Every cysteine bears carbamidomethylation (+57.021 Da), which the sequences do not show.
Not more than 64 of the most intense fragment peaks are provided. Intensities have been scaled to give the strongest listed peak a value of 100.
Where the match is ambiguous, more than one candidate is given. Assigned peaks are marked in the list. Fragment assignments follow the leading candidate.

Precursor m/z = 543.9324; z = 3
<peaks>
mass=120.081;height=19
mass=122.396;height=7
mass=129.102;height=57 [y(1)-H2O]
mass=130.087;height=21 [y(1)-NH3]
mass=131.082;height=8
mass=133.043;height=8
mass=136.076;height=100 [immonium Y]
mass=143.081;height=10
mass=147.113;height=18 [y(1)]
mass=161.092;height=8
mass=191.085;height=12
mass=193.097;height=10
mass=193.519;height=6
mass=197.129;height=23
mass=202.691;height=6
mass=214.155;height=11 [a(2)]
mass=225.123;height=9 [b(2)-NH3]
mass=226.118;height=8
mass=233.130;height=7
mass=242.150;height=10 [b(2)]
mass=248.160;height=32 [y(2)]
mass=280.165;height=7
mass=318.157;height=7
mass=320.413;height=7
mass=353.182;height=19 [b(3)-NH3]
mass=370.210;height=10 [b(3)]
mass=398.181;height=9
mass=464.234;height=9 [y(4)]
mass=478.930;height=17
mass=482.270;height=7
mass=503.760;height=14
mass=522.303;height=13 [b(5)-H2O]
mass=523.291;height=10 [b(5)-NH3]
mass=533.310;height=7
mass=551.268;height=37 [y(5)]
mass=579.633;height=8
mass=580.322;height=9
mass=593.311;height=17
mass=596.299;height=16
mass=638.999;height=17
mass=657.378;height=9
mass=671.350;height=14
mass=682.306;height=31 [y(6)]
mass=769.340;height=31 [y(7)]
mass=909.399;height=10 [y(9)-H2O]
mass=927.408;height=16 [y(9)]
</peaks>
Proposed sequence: QLQLGYGTSMSTDTK
Estimated confidence: very high
Formula: C68H112N18O26S; Calculated monoisotopic mass: 1628.7716 Da; Mass error: +2.3 ppm; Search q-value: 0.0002; Protein: Uncharacterized protein LOC113496134 (LOC113496134, A0A7E5VRY9); Location: 49-63; Observed mass: 1628.775 Da; Order taken from the database: Q1-L2, L4-Y6, G7-T8, T12-D13

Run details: Derived from Trichoplusia ni. Experimental condition: strain: High Five cells; material: purified recombinant human UBR4/KCMF1/CALM1 complex with copurified insect proteins; extract: HisTrap affinity and size-exclusion purification. Enzymatic digestion was performed using trypsin. MS/MS on Orbitrap Exploris 480, fragmentation by HCD.